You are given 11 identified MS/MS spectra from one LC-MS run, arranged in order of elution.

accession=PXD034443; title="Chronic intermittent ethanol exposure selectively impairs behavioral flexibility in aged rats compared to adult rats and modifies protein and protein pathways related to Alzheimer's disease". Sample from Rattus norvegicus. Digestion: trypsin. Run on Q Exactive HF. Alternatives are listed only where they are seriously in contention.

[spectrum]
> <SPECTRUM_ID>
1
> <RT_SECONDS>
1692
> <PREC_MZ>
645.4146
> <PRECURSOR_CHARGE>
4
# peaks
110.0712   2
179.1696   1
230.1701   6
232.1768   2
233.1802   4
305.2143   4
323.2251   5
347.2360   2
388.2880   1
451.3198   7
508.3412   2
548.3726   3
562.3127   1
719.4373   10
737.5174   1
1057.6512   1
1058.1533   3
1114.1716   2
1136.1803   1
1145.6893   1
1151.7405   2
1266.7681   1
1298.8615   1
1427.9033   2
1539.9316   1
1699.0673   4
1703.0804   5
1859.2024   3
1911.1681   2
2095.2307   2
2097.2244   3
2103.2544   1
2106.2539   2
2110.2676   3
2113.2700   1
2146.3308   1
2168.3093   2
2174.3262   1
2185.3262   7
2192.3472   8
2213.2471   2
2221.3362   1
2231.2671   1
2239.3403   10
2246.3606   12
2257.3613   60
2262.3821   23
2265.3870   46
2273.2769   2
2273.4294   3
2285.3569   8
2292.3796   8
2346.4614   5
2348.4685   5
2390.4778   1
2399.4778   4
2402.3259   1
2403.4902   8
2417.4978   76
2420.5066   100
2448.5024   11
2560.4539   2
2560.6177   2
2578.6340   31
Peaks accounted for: y1 +K[TMTpro] 451.3198 | y2 +G 508.3412 | y4 +PN 719.4373 | y5 +K[TMTpro] 1151.7405 | b1 +[TMTpro]-K[TMTpro] 737.5174 | b3 +K[TMTpro]E 1298.8615 | b4 +E 1427.9033 | parent 2578.6340 | cleaved tag 305.2143
Peptide call: [TMTpro]-K[TMTpro]K[TMTpro]EEK[TMTpro]PNGK[TMTpro]
Confidence in the match: 0.90
Other possibilities: none
Modifications: a TMTpro tag on the N-terminus, a TMTpro tag on K1, a TMTpro tag on K2, a TMTpro tag on K5 and a TMTpro tag on K9; Theoretical neutral mass: 2577.6285 Da; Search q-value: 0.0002

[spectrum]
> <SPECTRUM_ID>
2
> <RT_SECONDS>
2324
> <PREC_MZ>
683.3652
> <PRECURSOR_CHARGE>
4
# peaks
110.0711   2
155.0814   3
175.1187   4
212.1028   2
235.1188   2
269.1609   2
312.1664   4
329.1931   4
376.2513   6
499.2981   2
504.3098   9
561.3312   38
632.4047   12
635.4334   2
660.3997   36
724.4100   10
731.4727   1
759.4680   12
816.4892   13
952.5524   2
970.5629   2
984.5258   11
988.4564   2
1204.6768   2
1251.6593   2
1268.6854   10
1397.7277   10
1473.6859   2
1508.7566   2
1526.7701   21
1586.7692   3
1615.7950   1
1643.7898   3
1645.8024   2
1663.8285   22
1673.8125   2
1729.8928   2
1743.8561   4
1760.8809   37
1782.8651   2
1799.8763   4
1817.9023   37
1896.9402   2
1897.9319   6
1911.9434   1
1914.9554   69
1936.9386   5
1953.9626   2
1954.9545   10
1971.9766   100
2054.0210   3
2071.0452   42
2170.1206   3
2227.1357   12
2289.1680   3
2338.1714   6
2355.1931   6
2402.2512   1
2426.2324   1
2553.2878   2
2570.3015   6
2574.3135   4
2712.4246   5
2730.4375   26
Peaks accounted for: y1 +R 175.1187 | y3 +PG 329.1931 | y5 +GL 499.2981 | y7 +PQ 724.4100 | y9 +PY 984.5258 | y11 +QR 1268.6854 | y12 +E 1397.7277 | y13 +E 1526.7701 | y14 +H 1663.8285 | y15 +P 1760.8809 | y16 +G 1817.9023 | y17 +P 1914.9554 | y18 +G 1971.9766 | y19 +V 2071.0452 | y20 +V 2170.1206 | y21 +G 2227.1357 | y22 +Q 2355.1931 | b1 +[TMTpro]-A 376.2513 | b2 +Q 504.3098 | b3 +G 561.3312 | b4 +V 660.3997 | b5 +V 759.4680 | b6 +G 816.4892 | b8 +PG 970.5629 | b10 +PH 1204.6768 | b19 2289.1680 | b20 +L 2402.2512 | y3-NH3 312.1664 | y11-NH3 1251.6593 | y13-H2O 1508.7566 | y15-NH3 1743.8561 | y17-H2O 1896.9402 | y17-NH3 1897.9319 | y18-H2O 1953.9626 | y18-NH3 1954.9545 | y19-NH3 2054.0210 | y22-NH3 2338.1714 | b8-H2O 952.5524 | b14-NH3 1729.8928 | a4 632.4047 | a5 731.4727 | parent 2730.4375 | int(GP) 155.0814 | int(GPG) 212.1028 | int(PH) 235.1188 | imm. H 110.0711
Peptide call: [TMTpro]-AQGVVGPGPHEEQRPYPQGLPGR
Confidence in the match: 0.99
Other possibilities: none
Modifications: a TMTpro tag on the N-terminus; Theoretical neutral mass: 2729.4322 Da; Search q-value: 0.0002

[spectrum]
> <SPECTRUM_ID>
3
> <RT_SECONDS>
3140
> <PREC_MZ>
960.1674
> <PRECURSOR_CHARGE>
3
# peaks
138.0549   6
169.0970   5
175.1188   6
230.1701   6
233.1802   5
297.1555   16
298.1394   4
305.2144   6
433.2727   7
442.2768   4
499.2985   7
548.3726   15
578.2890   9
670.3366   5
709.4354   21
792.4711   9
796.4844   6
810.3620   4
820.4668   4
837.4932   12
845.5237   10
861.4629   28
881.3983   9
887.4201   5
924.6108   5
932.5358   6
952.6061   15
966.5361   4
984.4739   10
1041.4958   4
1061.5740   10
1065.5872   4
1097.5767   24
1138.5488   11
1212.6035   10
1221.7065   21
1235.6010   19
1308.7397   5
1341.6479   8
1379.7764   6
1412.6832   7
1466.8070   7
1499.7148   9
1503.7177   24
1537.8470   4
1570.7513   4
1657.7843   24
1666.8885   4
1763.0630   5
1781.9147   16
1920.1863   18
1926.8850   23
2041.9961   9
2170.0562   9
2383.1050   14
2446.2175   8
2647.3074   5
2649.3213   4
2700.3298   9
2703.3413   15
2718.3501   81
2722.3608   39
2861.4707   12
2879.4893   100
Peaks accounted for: y1 +R 175.1188 | y4 +PGL 442.2768 | y5 +G 499.2985 | y7 +PL 709.4354 | y8 +Q 837.4932 | y9 +E 966.5361 | y10 +M 1097.5767 | y11 +D 1212.6035 | y12 +E 1341.6479 | y13 +A 1412.6832 | y14 +S 1499.7148 | y15 +A 1570.7513 | y16 +S 1657.7843 | y19 +PGD 1926.8850 | y21 +SK[TMTpro] 2446.2175 | b1 +[TMTpro]-Q 433.2727 | b3 +SK[TMTpro] 952.6061 | b6 +PGD 1221.7065 | b7 +S 1308.7397 | b8 +A 1379.7764 | b9 +S 1466.8070 | b10 +A 1537.8470 | b11 +E 1666.8885 | b12 +D 1781.9147 | b14 +ME 2041.9961 | b15 +Q 2170.0562 | y8-NH3 820.4668 | a3 924.6108 | cleaved tag 305.2144
Peptide call: [TMTpro]-QSK[TMTpro]PGDSASAEDMEQPLGPGLR
Confidence in the match: 0.99
Other possibilities: none
Modifications: a TMTpro tag on the N-terminus and a TMTpro tag on K3; Theoretical neutral mass: 2877.4788 Da; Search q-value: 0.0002

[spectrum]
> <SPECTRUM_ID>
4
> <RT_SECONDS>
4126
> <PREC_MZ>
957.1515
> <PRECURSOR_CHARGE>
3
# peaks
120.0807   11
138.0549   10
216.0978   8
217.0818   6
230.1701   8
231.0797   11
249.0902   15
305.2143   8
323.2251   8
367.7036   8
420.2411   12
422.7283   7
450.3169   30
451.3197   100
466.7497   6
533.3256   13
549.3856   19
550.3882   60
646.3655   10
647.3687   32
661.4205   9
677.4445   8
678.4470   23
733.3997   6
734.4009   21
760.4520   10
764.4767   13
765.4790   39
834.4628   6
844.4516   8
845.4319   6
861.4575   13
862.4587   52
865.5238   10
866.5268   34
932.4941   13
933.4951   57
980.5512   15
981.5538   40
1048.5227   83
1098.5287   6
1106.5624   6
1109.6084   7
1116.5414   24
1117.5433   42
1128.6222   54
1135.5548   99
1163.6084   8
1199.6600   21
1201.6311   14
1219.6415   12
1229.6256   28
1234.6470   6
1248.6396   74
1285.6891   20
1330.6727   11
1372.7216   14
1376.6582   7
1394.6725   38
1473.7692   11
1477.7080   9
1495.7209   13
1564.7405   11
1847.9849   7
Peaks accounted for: y1 +K[TMTpro] 451.3197 | y2 +V 550.3882 | y3 +Q 678.4470 | y4 +S 765.4790 | y5 +T 866.5268 | y6 +D 981.5538 | y7 +F 1128.6222 | y8 +A 1199.6600 | b1 +[TMTpro]-D 420.2411 | b2 +L 533.3256 | b3 +N 647.3687 | b4 +S 734.4009 | b5 +Q 862.4587 | b6 +A 933.4951 | b7 +D 1048.5227 | b8 +S 1135.5548 | b9 +L 1248.6396 | y3-NH3 661.4205 | b5-H2O 844.4516 | b5-NH3 845.4319 | b8-H2O 1117.5433 | a5 834.4628 | int(SQ) 216.0978 | int(DT) 217.0818 | int(M[Oxidation]T-H2O) 231.0797 | int(M[Oxidation]T) 249.0902 | imm. F 120.0807 | cleaved tag 305.2143
Peptide call: [TMTpro]-DLNSQADSLM[Oxidation]TSSAFDTSQVK[TMTpro]
Confidence in the match: 0.99
Other possibilities: none
Modifications: a TMTpro tag on the N-terminus, oxidation on M10 and a TMTpro tag on K21; Theoretical neutral mass: 2868.4308 Da; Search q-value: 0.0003

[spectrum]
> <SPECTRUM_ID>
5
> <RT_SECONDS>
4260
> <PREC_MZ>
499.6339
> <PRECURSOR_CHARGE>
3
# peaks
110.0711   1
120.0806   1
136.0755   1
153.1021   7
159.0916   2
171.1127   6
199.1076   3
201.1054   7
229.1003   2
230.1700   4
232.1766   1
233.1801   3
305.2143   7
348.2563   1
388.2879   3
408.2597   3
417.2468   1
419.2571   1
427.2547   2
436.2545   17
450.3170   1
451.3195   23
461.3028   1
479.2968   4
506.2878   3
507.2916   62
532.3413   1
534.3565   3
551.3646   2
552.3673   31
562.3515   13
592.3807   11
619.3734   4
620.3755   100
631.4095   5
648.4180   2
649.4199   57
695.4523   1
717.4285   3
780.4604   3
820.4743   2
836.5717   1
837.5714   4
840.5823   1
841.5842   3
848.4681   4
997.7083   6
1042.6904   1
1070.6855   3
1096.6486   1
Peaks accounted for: y1 +K[TMTpro] 451.3195 | y2 +T 552.3673 | y3 +P 649.4199 | y4 +M 780.4604 | b1 +[TMTpro]-M 436.2545 | b2 +A 507.2916 | b3 +L 620.3755 | b4 +P 717.4285 | b5 +M 848.4681 | y2-H2O 534.3565 | y3-H2O 631.4095 | a1 408.2597 | a2 479.2968 | a3 592.3807 | a5 820.4743 | int(PT-CO) 171.1127 | int(PT) 199.1076 | int(PM-CO) 201.1054 | int(PM) 229.1003 | cleaved tag 305.2143
Peptide call: [TMTpro]-MALPMPTK[TMTpro]
Confidence in the match: 0.99
Other possibilities: none
Modifications: a TMTpro tag on the N-terminus and a TMTpro tag on K8; Theoretical neutral mass: 1495.8752 Da; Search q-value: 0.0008

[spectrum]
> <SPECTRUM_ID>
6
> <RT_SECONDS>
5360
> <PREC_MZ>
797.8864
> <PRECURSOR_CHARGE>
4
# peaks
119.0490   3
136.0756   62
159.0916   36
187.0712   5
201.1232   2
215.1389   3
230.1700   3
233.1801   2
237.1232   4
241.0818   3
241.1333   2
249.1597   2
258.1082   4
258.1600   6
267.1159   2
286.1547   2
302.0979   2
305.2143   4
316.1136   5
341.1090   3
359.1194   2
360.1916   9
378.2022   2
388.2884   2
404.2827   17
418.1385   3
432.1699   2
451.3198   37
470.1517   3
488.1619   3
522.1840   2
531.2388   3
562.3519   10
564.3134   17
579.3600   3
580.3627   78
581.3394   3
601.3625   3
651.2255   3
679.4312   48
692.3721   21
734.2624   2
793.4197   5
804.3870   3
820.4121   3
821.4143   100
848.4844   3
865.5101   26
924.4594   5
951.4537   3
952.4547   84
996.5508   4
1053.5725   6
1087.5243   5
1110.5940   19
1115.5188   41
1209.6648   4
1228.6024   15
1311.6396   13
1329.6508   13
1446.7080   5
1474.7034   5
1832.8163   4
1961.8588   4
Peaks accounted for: y1 +K[TMTpro] 451.3198 | y2 +E 580.3627 | y3 +V 679.4312 | y4 +W 865.5101 | y5 +M 996.5508 | y6 +G 1053.5725 | y7 +G 1110.5940 | y8 +V 1209.6648 | b1 +[TMTpro]-V 404.2827 | b2 +C[Carbamidomethyl] 564.3134 | b3 +Q 692.3721 | b4 +E 821.4143 | b5 +M 952.4547 | b6 +Y 1115.5188 | b7 +L 1228.6024 | b8 +T 1329.6508 | y2-H2O 562.3519 | y4-NH3 848.4844 | b4-NH3 804.3870 | b8-H2O 1311.6396 | b9-H2O 1474.7034 | b13-H2O 1832.8163 | b14-H2O 1961.8588 | a4 793.4197 | a5 924.4594 | a6 1087.5243 | int(GE) 187.0712 | int(LT) 215.1389 | int(QE) 258.1082 | int(WV-CO) 258.1600 | int(WV) 286.1547 | int(DGE) 302.0979 | int(GEE) 316.1136 | int(GDGE) 359.1194 | int(YLT-H2O) 360.1916 | int(YLT) 378.2022 | int(C[Carbamidomethyl]QE) 418.1385 | int(GGMW) 432.1699 | imm. Y 136.0756 | imm. W 159.0916 | cleaved tag 305.2143
Peptide call: [TMTpro]-VC[Carbamidomethyl]QEMYLTYGDGEEVGGMWVEK[TMTpro]
Confidence in the match: 0.99
Other possibilities: none
Modifications: a TMTpro tag on the N-terminus, carbamidomethylation on C2 and a TMTpro tag on K22; Theoretical neutral mass: 3187.5161 Da; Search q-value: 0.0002

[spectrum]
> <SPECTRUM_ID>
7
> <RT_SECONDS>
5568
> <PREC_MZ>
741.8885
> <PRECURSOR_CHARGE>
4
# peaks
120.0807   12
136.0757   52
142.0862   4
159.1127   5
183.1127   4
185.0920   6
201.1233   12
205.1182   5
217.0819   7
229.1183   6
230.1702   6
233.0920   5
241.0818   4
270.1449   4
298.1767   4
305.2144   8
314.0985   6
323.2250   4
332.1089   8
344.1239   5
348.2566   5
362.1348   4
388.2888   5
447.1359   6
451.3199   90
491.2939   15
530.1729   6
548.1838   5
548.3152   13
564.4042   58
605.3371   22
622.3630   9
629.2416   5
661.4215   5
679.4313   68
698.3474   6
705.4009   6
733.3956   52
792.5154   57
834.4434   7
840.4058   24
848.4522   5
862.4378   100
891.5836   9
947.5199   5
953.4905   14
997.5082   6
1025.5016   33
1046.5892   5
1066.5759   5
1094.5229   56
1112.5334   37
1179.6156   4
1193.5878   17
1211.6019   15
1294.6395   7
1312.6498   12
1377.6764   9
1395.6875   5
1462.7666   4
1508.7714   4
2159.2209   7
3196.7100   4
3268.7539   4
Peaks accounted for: y1 +K[TMTpro] 451.3199 | y2 +L 564.4042 | y3 +D 679.4313 | y4 +L 792.5154 | y5 +V 891.5836 | b1 +[TMTpro]-W 491.2939 | b2 +G 548.3152 | b3 +G 605.3371 | b4 +Q 733.3956 | b5 +E 862.4378 | b6 +Y 1025.5016 | b7 +S 1112.5334 | b8 +V 1211.6019 | b9 +T 1312.6498 | y3-H2O 661.4215 | b7-H2O 1094.5229 | b8-H2O 1193.5878 | b9-H2O 1294.6395 | b10-H2O 1395.6875 | b11-H2O 1508.7714 | a4 705.4009 | a5 834.4434 | a6 997.5082 | int(VT-H2O) 183.1127 | int(VT) 201.1233 | int(SE) 217.0819 | int(LD) 229.1183 | int(SED-H2O) 314.0985 | int(SED) 332.1089 | int(SEDD) 447.1359 | imm. Y 136.0757 | cleaved tag 305.2144
Peptide call: [TMTpro]-WGGQEYSVTTLSEDDTVLDLK[TMTpro]
Confidence in the match: 0.99
Other possibilities: none
Modifications: a TMTpro tag on the N-terminus and a TMTpro tag on K21; Theoretical neutral mass: 2963.5261 Da; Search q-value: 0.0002

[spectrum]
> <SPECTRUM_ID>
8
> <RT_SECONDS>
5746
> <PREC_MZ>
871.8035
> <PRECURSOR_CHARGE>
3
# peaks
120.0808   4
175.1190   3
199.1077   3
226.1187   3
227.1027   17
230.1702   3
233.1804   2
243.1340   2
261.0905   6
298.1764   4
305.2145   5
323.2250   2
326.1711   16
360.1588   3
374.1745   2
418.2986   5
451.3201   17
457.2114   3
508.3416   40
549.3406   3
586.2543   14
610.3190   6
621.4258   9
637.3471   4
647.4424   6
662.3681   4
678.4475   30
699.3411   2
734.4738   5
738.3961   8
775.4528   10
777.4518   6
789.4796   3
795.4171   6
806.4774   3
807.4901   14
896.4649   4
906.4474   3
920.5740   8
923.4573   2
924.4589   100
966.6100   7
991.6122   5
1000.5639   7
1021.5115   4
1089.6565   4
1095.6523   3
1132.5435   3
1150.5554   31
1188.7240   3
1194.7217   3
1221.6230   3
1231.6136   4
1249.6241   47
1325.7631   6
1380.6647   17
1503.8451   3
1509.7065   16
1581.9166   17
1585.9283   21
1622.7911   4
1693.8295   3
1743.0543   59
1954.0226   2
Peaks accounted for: y1 +K[TMTpro] 451.3201 | y2 +G 508.3416 | y3 +L 621.4258 | y4 +G 678.4475 | y5 +E 807.4901 | y6 +L 920.5740 | y7 +A 991.6122 | b4 637.3471 | b5 +T 738.3961 | b6 +G 795.4171 | b7 +E 924.4589 | b8 +P 1021.5115 | b9 +E 1150.5554 | b10 +V 1249.6241 | b11 +M 1380.6647 | b12 +E 1509.7065 | b13 +L 1622.7911 | b14 +A 1693.8295 | y5-H2O 789.4796 | b7-H2O 906.4474 | b9-H2O 1132.5435 | b10-H2O 1231.6136 | a7 896.4649 | a10 1221.6230 | int(EP-CO) 199.1077 | int(EP) 227.1027 | int(EL) 243.1340 | int(ME) 261.0905 | int(PEV) 326.1711 | int(EVM) 360.1588 | int(MEL) 374.1745 | int(PEVM) 457.2114 | int(PEVME) 586.2543 | int(PEVMEL) 699.3411 | cleaved tag 305.2145
Peptide call: [TMTpro]-GSTSTGEPEVMELALEGLGK[TMTpro]
Confidence in the match: 0.99
Other possibilities: none
Modifications: a TMTpro tag on the N-terminus and a TMTpro tag on K20; Theoretical neutral mass: 2612.3864 Da; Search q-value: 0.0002

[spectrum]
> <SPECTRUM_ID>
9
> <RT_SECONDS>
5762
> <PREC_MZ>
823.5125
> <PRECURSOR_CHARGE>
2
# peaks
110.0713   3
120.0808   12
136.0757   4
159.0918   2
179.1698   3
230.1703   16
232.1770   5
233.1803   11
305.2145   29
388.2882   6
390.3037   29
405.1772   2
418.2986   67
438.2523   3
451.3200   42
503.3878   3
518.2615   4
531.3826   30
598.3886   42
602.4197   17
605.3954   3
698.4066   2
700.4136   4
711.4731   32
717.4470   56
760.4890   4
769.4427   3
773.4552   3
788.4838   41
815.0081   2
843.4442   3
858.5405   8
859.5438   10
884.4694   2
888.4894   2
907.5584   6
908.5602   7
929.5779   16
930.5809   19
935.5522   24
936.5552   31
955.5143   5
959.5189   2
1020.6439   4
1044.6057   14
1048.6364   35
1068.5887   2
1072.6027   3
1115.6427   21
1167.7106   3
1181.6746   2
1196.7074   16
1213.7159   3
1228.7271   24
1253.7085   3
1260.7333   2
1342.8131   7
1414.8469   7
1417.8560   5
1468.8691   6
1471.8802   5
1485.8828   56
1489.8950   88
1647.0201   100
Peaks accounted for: y1 +K[TMTpro] 451.3200 | y2 +F 598.3886 | y3 +L 711.4731 | y4 +F 858.5405 | y5 +A 929.5779 | y6 +D 1044.6057 | y7 +A 1115.6427 | y8 +I 1228.7271 | b1 +[TMTpro]-I 418.2986 | b2 +I 531.3826 | b3 +A 602.4197 | b4 +D 717.4470 | b5 +A 788.4838 | b6 +F 935.5522 | b7 +L 1048.6364 | a1 390.3037 | a2 503.3878 | a5 760.4890 | a6 907.5584 | a7 1020.6439 | int(ADAF) 405.1772 | imm. F 120.0808 | cleaved tag 305.2145 | a6+i 908.5602
Peptide call: [TMTpro]-IIADAFLFK[TMTpro]
Confidence in the match: 0.99
Other possibilities: none
Modifications: a TMTpro tag on the N-terminus and a TMTpro tag on K9; Theoretical neutral mass: 1645.0100 Da; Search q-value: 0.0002

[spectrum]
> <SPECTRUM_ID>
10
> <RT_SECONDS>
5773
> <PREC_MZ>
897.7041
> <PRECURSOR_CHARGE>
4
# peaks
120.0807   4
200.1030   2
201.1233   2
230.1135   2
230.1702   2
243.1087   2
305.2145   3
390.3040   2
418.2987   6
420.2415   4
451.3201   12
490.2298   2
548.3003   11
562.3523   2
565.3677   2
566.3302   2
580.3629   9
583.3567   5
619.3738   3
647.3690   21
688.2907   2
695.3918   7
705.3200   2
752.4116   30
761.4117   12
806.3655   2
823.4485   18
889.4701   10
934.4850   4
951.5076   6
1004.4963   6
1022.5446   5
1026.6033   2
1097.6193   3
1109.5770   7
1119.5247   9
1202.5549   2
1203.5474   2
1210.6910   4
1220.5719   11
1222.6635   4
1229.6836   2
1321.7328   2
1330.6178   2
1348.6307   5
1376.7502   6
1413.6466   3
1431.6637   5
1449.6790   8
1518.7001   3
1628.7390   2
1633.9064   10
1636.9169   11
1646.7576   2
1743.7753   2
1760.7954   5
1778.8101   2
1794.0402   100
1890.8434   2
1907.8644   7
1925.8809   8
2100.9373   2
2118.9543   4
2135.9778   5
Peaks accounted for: y1 +K[TMTpro] 451.3201 | y2 +E 580.3629 | y3 +D 695.3918 | y4 +G 752.4116 | y5 +A 823.4485 | y6 +Q 951.5076 | y7 +A 1022.5446 | y8 +S 1109.5770 | y9 +L 1222.6635 | y10 +V 1321.7328 | b1 +[TMTpro]-D 420.2415 | b2 +Q 548.3003 | b3 +V 647.3690 | b4 +N 761.4117 | b5 +Q 889.4701 | b6 +D 1004.4963 | b7 +D 1119.5247 | b8 +T 1220.5719 | b9 +Q 1348.6307 | b10 +T 1449.6790 | b13 +SQN 1778.8101 | b14 +F 1925.8809 | y2-H2O 562.3523 | y6-NH3 934.4850 | b8-H2O 1202.5549 | b8-NH3 1203.5474 | b9-H2O 1330.6178 | b10-H2O 1431.6637 | b11-H2O 1518.7001 | b12-H2O 1646.7576 | b13-H2O 1760.7954 | b14-H2O 1907.8644 | b16-H2O 2135.9778 | a3 619.3738 | int(AQ) 200.1030 | int(LS) 201.1233 | int(TQ) 230.1135 | int(NQ) 243.1087 | int(NFLD) 490.2298 | imm. F 120.0807 | cleaved tag 305.2145
Peptide call: [TMTpro]-DQVNQDDTQTSQNFLDIVLSAQAGDEK[TMTpro]
Confidence in the match: 0.99
Other possibilities: none
Modifications: a TMTpro tag on the N-terminus and a TMTpro tag on K27; Theoretical neutral mass: 3586.7884 Da; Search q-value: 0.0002

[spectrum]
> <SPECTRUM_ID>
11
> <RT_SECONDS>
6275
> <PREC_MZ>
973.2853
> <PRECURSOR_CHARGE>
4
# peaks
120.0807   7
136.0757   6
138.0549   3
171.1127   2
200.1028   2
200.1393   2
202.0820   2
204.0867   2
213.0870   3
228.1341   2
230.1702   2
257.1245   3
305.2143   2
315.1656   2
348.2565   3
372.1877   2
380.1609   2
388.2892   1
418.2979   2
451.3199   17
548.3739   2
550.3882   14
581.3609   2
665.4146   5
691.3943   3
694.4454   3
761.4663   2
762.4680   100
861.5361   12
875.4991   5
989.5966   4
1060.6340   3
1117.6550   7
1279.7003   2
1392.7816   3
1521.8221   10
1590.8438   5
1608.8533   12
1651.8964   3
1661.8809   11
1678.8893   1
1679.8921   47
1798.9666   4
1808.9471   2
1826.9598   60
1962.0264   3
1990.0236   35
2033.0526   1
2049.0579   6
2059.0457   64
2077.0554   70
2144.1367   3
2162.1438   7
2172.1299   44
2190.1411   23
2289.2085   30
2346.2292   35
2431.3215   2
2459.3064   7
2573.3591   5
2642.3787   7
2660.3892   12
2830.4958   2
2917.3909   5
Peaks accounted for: y1 +K[TMTpro] 451.3199 | y2 +V 550.3882 | y3 +D 665.4146 | y4 +P 762.4680 | y5 +V 861.5361 | y6 +Q 989.5966 | y7 +A 1060.6340 | y8 +G 1117.6550 | b4 691.3943 | b9 1279.7003 | b10 +L 1392.7816 | b11 +E 1521.8221 | b12 +S 1608.8533 | b13 +A 1679.8921 | b14 +F 1826.9598 | b15 +Y 1990.0236 | b16 +S 2077.0554 | b17 +I 2190.1411 | b18 +V 2289.2085 | b19 +G 2346.2292 | b20 +L 2459.3064 | b21 +N 2573.3591 | b22 +S 2660.3892 | b24 +LG 2830.4958 | b12-H2O 1590.8438 | b13-H2O 1661.8809 | b14-H2O 1808.9471 | b16-H2O 2059.0457 | b17-H2O 2172.1299 | b22-H2O 2642.3787 | a1 348.2565 | a3 548.3739 | a13 1651.8964 | a14 1798.9666 | a15 1962.0264 | a16 2049.0579 | a17 2162.1438 | a20 2431.3215 | int(GL) 171.1127 | int(AQ) 200.1028 | int(LN-CO) 200.1393 | int(NS) 202.0820 | int(PD) 213.0870 | int(LN) 228.1341 | int(GAQ) 257.1245 | int(LNS) 315.1656 | int(GLNS) 372.1877 | imm. F 120.0807 | imm. Y 136.0757 | cleaved tag 305.2143
Peptide call: [TMTpro]-ASLDRPFTSLESAFYSIVGLNSLGAQVPDVK[TMTpro]
Confidence in the match: 0.99
Other possibilities: none
Modifications: a TMTpro tag on the N-terminus and a TMTpro tag on K31; Theoretical neutral mass: 3889.1122 Da; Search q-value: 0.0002